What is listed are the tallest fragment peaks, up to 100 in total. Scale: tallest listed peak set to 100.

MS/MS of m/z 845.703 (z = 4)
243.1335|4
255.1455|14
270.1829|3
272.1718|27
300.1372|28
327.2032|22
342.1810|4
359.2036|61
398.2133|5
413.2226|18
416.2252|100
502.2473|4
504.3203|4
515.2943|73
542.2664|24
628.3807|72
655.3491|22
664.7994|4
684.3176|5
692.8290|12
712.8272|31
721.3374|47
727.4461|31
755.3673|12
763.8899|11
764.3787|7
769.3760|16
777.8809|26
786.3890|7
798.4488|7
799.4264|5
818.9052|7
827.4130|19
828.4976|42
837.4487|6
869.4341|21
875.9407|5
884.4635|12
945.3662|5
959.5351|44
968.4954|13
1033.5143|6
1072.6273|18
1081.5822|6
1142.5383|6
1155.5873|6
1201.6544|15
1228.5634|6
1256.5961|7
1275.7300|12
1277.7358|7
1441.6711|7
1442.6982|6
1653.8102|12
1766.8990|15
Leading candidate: VNLIGEHTDYNQGLVLPMALELMTVLVGSPR, 0.99
PTMs: none | Molecular formula: C150H247N39O45S2 | Share of listed intensity explained: 84% | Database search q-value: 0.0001 | Protein: Galactokinase (GALK1, P51570) | Protein positions: 38-68 | Organism: Homo sapiens | Order not fixed by the main ion series: V1-L3, I4-Y10, P17-A19, P30-R31
Marked peaks: 243.1335 (internal LE), 255.1455 (y2-NH3), 270.1829 (internal GLV), 272.1718 (y2), 300.1372 (internal PMA), 327.2032 (b3), 342.1810 (y3-NH3), 359.2036 (y3), 398.2133 (y4-H2O), 413.2226 (internal LPMA), 416.2252 (y4), 515.2943 (y5), 542.2664 (internal PMALE), 628.3807 (y6), 655.3491 (internal PMALEL), 684.3176 (b12-NH3++), 692.8290 (b12++), 712.8272 (b13-NH3++), 721.3374 (b13++), 727.4461 (y7), 769.3760 (b14-NH3++), 777.8809 (b14++), 818.9052 (b15-NH3++), 827.4130 (b15++), 828.4976 (y8), 959.5351 (y9), 1033.5143 (b19++), 1072.6273 (y10), 1142.5383 (b10), 1201.6544 (y11), 1256.5961 (b11), 1441.6711 (b13), 1653.8102 (b15), 1766.8990 (b16)

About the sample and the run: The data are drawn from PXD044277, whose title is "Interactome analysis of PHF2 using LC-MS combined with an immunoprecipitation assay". Origin (species): Homo sapiens. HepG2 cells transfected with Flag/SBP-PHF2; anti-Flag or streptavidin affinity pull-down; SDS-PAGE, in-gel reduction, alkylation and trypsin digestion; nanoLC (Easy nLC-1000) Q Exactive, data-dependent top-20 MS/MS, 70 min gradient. The sample: strain: HepG2; material: cells; genotype: overexpression of Flag/SBP-tagged PHF2; extract: streptavidin affinity pull-down; treatment: bait: Flag/SBP-PHF2. The enzyme used for digestion was trypsin. Instrument = Q Exactive; fragmentation = HCD.